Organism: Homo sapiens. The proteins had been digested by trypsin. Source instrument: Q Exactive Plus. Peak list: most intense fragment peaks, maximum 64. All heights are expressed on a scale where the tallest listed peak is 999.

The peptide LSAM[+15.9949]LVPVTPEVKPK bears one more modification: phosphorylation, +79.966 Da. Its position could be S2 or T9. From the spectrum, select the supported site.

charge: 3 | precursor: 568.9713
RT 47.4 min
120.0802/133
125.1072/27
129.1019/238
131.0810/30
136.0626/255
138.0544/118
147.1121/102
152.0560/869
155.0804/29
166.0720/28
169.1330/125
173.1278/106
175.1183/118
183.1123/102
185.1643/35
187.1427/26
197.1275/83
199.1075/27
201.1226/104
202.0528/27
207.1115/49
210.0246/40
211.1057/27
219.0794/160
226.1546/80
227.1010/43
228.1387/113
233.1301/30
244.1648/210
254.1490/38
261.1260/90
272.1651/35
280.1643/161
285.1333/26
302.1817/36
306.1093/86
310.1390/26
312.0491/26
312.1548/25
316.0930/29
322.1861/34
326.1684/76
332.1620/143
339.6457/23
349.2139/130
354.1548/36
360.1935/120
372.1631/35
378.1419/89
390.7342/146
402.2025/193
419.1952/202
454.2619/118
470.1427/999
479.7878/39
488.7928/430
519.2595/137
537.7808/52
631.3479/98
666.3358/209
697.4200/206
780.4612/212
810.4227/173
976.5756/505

The modification resides on T9; written in full, LSAM[+15.9949]LVPVT[+79.9663]PEVKPK. Ion evidence (b2 at 201.1226, b4 at 419.1952 and b6 at 631.3479) fits T9, not S2.

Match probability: 0.99
Assignments:
y1: 147.1121
y2: 244.1648
y6: 697.4200
y6 2+: 349.2139
y9 2+: 537.7808
b2: 201.1226
b4: 419.1952
b6: 631.3479
y1-H2O: 129.1019
y2-H2O: 226.1546
y7-H3PO4: 780.4612
y7-H3PO4 2+: 390.7342
y9-H3PO4: 976.5756
y9-H3PO4 2+: 488.7928
b2-H2O: 183.1123
b3-H2O: 254.1490
a2: 173.1278
internal SAM[+15.9949]: 306.1093
internal PEV: 326.1684
internal AM[+15.9949]L: 332.1620
internal M[+15.9949]LV: 360.1935
internal PVT[+79.9663]: 378.1419
internal PEVK: 454.2619